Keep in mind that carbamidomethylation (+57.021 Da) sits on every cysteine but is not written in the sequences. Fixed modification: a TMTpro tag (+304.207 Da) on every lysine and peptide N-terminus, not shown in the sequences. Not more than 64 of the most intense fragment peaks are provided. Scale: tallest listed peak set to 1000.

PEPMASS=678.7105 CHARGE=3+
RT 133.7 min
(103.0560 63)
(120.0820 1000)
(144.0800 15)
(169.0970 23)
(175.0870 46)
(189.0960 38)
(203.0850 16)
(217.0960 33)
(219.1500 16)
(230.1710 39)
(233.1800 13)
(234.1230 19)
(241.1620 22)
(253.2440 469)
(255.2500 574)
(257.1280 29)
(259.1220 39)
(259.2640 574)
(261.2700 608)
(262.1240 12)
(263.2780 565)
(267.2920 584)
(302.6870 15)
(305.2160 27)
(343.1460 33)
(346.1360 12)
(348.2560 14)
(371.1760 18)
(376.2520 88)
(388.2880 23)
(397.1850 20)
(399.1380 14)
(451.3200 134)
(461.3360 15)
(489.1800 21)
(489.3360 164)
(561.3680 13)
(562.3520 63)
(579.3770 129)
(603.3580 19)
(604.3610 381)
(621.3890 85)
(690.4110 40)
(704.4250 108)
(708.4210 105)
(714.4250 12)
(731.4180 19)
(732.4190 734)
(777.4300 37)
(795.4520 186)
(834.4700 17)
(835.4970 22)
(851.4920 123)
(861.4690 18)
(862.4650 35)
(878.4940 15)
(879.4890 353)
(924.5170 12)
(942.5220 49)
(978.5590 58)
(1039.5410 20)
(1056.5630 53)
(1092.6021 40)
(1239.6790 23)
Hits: {"ALDQFVNFSEQK": "firm"}
Modifications: only the fixed ones
Matched intensity: 49%
Neutral mass: 2033.110 Da
Identified fragments:
imm. F: 120.0820
tag ion: 305.2160
a1: 348.2560
b1: 376.2520
y1: 451.3200
a2: 461.3360
b2: 489.3360
y2-H2O: 561.3680
y2-NH3: 562.3520
y2: 579.3770
b3: 604.3610
y3-H2O: 690.4110
a4: 704.4250
y3: 708.4210
b4: 732.4190
y4: 795.4520
a5: 851.4920
b5-NH3: 862.4650
b5: 879.4890
y5-H2O: 924.5170
y5: 942.5220
b6: 978.5590
y6-NH3: 1039.5410
y6: 1056.5630
b7: 1092.6021
b8: 1239.6790

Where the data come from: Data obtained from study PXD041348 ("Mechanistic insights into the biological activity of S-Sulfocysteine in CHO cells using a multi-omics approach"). Organism of origin: Cricetulus griseus. Digestion: trypsin. Recorded on timsTOF Pro.